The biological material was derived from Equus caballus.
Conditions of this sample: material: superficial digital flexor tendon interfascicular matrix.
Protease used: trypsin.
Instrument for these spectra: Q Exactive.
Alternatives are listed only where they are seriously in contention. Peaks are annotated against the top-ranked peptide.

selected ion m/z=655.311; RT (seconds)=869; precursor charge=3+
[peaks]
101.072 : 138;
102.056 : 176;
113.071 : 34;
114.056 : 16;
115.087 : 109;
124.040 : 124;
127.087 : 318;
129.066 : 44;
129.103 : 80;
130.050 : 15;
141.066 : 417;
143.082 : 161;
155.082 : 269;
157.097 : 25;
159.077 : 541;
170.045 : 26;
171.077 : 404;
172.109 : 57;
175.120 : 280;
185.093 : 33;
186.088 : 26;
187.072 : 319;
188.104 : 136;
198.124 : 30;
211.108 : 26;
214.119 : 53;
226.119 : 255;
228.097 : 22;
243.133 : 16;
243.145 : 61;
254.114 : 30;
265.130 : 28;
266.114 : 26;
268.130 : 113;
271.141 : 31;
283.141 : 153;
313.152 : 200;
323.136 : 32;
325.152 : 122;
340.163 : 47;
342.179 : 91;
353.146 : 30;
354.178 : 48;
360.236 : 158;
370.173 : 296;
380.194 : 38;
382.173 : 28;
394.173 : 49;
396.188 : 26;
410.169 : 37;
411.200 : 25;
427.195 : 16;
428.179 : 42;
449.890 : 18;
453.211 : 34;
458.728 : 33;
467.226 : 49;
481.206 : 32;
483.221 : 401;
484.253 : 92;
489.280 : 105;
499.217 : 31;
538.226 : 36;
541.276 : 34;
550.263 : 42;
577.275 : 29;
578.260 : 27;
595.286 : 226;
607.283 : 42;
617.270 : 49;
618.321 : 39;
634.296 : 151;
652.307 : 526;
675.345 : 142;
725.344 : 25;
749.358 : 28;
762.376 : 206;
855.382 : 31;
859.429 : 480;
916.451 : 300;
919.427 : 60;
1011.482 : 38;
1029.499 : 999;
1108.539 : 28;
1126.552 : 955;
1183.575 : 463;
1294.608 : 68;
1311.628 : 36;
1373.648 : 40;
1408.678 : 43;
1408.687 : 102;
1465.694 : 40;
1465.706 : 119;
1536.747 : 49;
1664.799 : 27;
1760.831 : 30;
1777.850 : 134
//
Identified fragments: 175.120 (y1 +R), 360.236 (y3 +GK), 489.280 (y4 +E), 618.321 (y5 +E), 675.345 (y6 +G), 762.376 (y7 +S), 859.429 (y8 +P), 916.451 (y9 +G), 458.728 (y9 2+), 1029.499 (y10 +P[Oxidation]), 1126.552 (y11 +P), 1183.575 (y12 +G), 1311.628 (y13 +Q), 1408.678 (y14 +P), 1465.706 (y15 +G), 1536.747 (y16 +A), 1664.799 (y18 +GA), 1777.850 (y19 +P[Oxidation]), 187.072 (b2 +GE), 428.179 (b5 +P[Oxidation]GA), 499.217 (b6 +A), 172.109 (y3-NH3 2+), 1011.482 (y10-H2O), 1108.539 (y11-H2O), 1294.608 (y13-NH3), 1760.831 (y19-NH3), 410.169 (b5-H2O), 481.206 (b6-H2O), 538.226 (b7-H2O), 159.077 (a2), 115.087 (internal AA-CO), 127.087 (internal GP-CO), 129.066 (internal GA), 143.082 (internal AA), 155.082 (internal GP), 157.097 (internal PS-CO), 171.077 (internal P[Oxidation]G), 185.093 (internal PS), 186.088 (internal QG), 198.124 (internal PQ-CO), 211.108 (internal PP[Oxidation]), 226.119 (internal PQ), 268.130 (internal GPP[Oxidation]), 283.141 (internal GPQ), 313.152 (internal P[Oxidation]GAA), 325.152 (internal GPP[Oxidation]G), 340.163 (internal GPQG), 354.178 (internal AGPQ), 370.173 (internal P[Oxidation]GAAG), 380.194 (internal PQGP), 396.188 (internal QGPP[Oxidation]), 467.226 (internal P[Oxidation]GAAGP), 550.263 (internal PQGPP[Oxidation]G), 101.072 (Imm-Q), 102.056 (Imm-E)
Putative peptide: GEP[Oxidation]GAAGPQGPP[Oxidation]GPSGEEGKR 70%